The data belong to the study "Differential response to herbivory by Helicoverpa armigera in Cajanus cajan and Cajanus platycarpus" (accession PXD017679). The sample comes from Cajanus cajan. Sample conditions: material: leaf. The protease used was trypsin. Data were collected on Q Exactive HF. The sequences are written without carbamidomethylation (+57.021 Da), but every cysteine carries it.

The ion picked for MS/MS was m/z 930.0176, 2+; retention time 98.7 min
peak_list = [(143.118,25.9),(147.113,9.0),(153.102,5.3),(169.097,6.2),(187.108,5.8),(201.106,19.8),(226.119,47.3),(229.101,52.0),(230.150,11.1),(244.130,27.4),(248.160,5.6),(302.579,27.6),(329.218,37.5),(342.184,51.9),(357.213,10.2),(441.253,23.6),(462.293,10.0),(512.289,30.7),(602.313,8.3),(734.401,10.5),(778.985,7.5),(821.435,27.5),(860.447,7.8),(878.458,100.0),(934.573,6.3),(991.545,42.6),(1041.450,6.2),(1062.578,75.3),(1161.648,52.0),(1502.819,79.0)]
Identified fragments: 147.113 (y1 +K) | 248.160 (y2 +T) | 462.293 (y4 +TL) | 734.401 (y7 +SGQ) | 821.435 (y8 +S) | 878.458 (y9 +G) | 991.545 (y10 +I) | 1062.578 (y11 +A) | 1161.648 (y12 +V) | 1502.819 (y15 +PML) | 187.108 (b2 +VS) | 244.130 (b3 +G) | 357.213 (b4 +I) | 230.150 (y2-H2O) | 860.447 (y9-H2O) | 169.097 (b2-H2O) | 226.119 (b3-H2O) | 329.218 (a4) | 201.106 (internal-PM-CO) | 229.101 (internal-PM) | 342.184 (internal-IPM) | 441.253 (internal-PMLV) | 512.289 (internal-PMLVA)
First choice: VSGIPMLVAIGSSGQTLTK (0.99)
Explained intensity: 90%; Cleavages seen: 12 of 18; From protein: protein-disulfide reductase (KK1_001121, A0A151SJE2); Location: 439-457; Protein's organism: Cajanus cajan; Measured neutral mass: 1858.021 Da; Order not shown by the fragments: V1-S2, P5-L7, S13-Q15, T16-L17